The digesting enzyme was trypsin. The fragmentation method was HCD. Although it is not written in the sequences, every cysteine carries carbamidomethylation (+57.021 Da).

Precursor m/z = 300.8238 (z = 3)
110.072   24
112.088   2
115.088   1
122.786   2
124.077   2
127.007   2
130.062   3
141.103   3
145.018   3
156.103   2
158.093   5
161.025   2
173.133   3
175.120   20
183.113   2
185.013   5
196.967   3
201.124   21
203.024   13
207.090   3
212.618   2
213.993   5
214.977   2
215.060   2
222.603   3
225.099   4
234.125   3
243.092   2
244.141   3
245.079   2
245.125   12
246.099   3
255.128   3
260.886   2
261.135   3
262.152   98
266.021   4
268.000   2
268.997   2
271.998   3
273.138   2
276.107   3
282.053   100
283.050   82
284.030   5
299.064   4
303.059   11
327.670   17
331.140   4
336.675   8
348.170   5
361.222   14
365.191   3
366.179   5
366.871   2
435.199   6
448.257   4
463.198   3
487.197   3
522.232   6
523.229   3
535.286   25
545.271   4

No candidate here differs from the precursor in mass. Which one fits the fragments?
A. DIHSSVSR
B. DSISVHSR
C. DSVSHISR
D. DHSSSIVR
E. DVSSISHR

DIHSSVSR, choice A. Number of matched b and y ions: 7 for A, 2 for B, 2 for C, 1 for D and 1 for E.

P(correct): 99%
Interpreted peaks: imm(H) 110.072, imm(R-NH3) 112.088, y1-NH3 158.093, y1 175.120, a2 201.124, internal HS-H2O 207.090, internal HS 225.099, y2-H2O 244.141, y2-NH3 245.125, y2 262.152, y6-H2O 2+ 327.670, y6 2+ 336.675, b3-H2O 348.170, y3 361.222, b3 366.179, b4-H2O 435.199, y4 448.257, b5-H2O 522.232, y5 535.286